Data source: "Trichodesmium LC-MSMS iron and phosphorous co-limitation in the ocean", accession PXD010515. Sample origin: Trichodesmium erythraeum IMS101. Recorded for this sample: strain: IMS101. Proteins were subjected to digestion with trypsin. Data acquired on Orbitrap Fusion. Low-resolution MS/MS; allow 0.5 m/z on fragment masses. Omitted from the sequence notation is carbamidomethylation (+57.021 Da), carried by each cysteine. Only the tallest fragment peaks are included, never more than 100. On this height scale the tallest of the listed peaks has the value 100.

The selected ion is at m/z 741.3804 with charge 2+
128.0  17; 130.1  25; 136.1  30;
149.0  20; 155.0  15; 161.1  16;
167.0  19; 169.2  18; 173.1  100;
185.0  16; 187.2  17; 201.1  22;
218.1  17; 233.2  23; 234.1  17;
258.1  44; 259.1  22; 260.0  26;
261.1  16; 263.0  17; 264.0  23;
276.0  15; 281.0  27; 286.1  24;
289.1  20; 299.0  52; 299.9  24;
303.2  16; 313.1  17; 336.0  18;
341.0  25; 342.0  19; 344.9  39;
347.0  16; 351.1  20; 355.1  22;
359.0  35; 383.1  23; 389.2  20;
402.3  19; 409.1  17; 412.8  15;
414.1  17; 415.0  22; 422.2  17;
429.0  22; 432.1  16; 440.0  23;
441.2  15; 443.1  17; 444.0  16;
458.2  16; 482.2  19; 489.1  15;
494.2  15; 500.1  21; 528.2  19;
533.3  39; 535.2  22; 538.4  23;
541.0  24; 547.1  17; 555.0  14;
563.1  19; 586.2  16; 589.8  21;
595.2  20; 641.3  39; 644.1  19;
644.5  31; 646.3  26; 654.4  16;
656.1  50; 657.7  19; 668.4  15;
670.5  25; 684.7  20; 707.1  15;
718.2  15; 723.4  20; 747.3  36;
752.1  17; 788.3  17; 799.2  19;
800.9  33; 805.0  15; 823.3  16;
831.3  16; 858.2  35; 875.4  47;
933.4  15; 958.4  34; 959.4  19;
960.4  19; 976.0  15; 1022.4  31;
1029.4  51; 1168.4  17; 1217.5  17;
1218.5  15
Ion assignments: a2 at 173.1 | b2 at 201.1 | y2 at 218.1 | b3 at 258.1 | y3 at 289.1 | b4 at 389.2 | y4 at 402.3 | a5 at 432.1 | y5 at 533.3 | y12(2+) at 641.3 | y6 at 646.3 | y7 at 747.3 | y8 at 875.4 | y9 at 1022.4
Proposed peptide: SIGMAM[+15.9949]QTLMLAAK
Confidence: confident, 98%
PTMs: oxidation on M6
Molecular formula: C62H112N16O19S3
Bonds covered: 11 of 13
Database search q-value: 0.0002
From protein: Nitroreductase (Tery_2657, Q111H3)
Precursor neutral mass: 1480.746 Da
Order taken from the database: S1-I2, A13-K14